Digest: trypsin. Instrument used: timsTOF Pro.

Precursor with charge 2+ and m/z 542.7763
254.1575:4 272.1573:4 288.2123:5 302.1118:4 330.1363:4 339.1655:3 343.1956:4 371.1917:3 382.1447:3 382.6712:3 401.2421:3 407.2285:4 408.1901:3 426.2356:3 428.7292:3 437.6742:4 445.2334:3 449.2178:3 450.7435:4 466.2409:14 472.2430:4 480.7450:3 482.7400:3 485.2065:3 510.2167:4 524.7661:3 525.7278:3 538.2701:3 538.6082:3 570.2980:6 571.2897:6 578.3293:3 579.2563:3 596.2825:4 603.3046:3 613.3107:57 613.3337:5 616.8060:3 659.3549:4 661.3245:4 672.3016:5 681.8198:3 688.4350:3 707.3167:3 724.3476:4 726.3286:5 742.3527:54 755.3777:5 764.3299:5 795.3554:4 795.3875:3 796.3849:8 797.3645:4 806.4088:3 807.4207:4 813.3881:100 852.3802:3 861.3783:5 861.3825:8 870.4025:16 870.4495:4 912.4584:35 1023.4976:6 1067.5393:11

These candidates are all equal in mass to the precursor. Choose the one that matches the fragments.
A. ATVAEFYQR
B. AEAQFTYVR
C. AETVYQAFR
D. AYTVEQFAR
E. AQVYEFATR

A. Series b and y, matched ions: 8 for A, 0 for B, 0 for C, 0 for D and 0 for E.

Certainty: very strong, 99%
Interpreted peaks: 272.1573 -> b3 | 343.1956 -> b4 | 449.2178 -> y3-NH3 | 466.2409 -> y3 | 472.2430 -> b5 | 596.2825 -> y4-NH3 | 613.3107 -> y4 | 724.3476 -> y5-H2O | 742.3527 -> y5 | 795.3875 -> y6-H2O | 813.3881 -> y6 | 912.4584 -> y7